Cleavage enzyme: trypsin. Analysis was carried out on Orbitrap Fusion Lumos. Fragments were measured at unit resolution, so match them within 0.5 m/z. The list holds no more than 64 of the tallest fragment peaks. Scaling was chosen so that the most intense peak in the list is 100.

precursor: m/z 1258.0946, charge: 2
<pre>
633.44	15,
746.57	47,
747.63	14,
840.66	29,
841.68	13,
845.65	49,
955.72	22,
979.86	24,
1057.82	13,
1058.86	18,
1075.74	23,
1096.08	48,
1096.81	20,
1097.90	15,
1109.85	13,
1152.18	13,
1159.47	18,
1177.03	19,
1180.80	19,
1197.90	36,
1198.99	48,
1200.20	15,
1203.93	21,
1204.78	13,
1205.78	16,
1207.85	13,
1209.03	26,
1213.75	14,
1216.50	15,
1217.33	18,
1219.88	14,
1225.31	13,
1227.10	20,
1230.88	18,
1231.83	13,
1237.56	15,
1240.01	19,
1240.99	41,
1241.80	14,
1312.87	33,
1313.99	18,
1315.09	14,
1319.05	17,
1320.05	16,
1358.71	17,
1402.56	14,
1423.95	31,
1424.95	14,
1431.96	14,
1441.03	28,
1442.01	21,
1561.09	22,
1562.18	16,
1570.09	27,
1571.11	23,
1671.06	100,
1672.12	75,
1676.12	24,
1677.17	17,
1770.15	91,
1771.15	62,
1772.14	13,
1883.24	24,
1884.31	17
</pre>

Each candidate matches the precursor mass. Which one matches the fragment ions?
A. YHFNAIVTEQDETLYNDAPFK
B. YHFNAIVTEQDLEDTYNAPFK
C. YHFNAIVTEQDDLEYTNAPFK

Choice B (YHFNAIVTEQDLEDTYNAPFK). Matching the b and y ions to the spectrum gives 14 for A, 19 for B and 16 for C.

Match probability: 0.99
Assignments:
  633.44 b5
  746.57 b6
  747.63 b6 M+1
  840.66 y7
  841.68 y7 M+1
  845.65 b7
  955.72 y8
  1057.82 b9-18
  1058.86 b9-17
  1075.74 b9
  1177.03 y20^2
  1180.80 y10-17
  1197.90 y10
  1203.93 b10
  1204.78 b10 M+1
  1312.87 y11
  1313.99 y11 M+1
  1319.05 b11
  1320.05 b11 M+1
  1423.95 y12-17
  1424.95 y12-17 M+1
  1431.96 b12
  1441.03 y12
  1442.01 y12 M+1
  1561.09 b13
  1562.18 b13 M+1
  1570.09 y13
  1571.11 y13 M+1
  1671.06 y14
  1672.12 y14 M+1
  1676.12 b14
  1677.17 b14 M+1
  1770.15 y15
  1771.15 y15 M+1
  1883.24 y16
  1884.31 y16 M+1